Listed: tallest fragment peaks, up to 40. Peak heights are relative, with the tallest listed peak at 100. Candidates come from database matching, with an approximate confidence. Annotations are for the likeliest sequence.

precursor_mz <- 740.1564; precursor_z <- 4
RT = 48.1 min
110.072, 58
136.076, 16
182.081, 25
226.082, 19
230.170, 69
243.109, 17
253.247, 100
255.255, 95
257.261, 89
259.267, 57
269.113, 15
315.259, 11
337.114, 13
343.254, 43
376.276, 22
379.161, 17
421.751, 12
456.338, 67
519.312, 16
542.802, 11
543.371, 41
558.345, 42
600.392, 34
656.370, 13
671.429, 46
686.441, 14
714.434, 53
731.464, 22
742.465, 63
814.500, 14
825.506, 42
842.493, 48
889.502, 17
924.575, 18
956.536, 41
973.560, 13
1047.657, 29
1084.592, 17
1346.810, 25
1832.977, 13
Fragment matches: 376.276 (y1); 1047.657 (y5); 1346.810 (y8); 1832.977 (y13); 558.345 (b4); 671.429 (b5); 742.465 (b6); 889.502 (b7); 825.506 (b7-CH4SO); 924.575 (b8-CH4SO); 110.072 (imm(H)); 230.170 (intact tag)
Best hit: [TMT6plex]-SLGALAM[Oxidation]VHAENGDAIDEGQK[TMT6plex]K[TMT6plex]
P(correct): 0.90
Close rivals: n/a
Calculated mass: 2956.5897 Da | Precursor mass error: +2.3 ppm | Matched intensity: 32% | Bond coverage: 8 of 21 | Protein: dihydropyrimidinase (KIW84_020585, A0A9D4Y6S0) | Location: 230-251

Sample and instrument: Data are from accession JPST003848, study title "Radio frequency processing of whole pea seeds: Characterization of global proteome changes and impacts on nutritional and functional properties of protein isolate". The material is from Lathyrus oleraceus subsp. oleraceus. The sample: material: seed protein isolate. Proteins were proteolysed with trypsin. Instrument used: Q Exactive.